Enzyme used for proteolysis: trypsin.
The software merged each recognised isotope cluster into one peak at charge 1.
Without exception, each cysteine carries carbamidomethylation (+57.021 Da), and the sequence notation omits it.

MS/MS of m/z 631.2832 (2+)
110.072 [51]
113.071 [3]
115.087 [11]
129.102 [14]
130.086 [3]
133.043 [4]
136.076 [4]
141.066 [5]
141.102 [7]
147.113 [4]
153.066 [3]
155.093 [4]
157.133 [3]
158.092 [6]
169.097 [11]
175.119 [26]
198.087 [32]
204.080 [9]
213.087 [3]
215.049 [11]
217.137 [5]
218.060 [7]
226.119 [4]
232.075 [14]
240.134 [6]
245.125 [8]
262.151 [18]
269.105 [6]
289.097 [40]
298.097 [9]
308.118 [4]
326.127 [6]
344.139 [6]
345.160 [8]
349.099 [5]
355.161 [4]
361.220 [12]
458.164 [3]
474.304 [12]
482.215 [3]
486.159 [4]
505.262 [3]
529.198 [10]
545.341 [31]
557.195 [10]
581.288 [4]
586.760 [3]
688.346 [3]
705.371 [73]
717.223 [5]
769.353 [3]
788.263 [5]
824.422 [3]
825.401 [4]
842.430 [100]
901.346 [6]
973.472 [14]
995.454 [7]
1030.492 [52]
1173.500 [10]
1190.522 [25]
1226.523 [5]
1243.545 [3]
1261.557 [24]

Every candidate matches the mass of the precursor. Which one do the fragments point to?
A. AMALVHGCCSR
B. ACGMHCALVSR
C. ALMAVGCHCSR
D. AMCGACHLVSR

Answer: B (ACGMHCALVSR).

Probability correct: 99%
Peak labels: 175.12 is y1; 262.15 is y2; 361.22 is y3; 474.30 is y4; 545.34 is y5; 705.37 is y6; 842.43 is y7; 973.47 is y8; 1030.49 is y9; 1190.52 is y10; 232.08 is b2; 289.10 is b3; 557.20 is b5; 717.22 is b6; 788.26 is b7; 901.35 is b8; 158.09 is y1-NH3; 245.13 is y2-NH3; 688.35 is y6-NH3; 824.42 is y7-H2O; 825.40 is y7-NH3; 1173.50 is y10-NH3; 586.76 is y10-H2O(2+); 204.08 is a2; 529.20 is a5; 1261.56 is parent; 218.06 is int CG; 269.11 is int MH; 298.10 is int HC; 326.13 is int GMH; 345.16 is int CAL; 349.10 is int CGM; 482.22 is int HCAL; 486.16 is int CGMH; 110.07 is immonium H; 133.04 is immonium C(cam)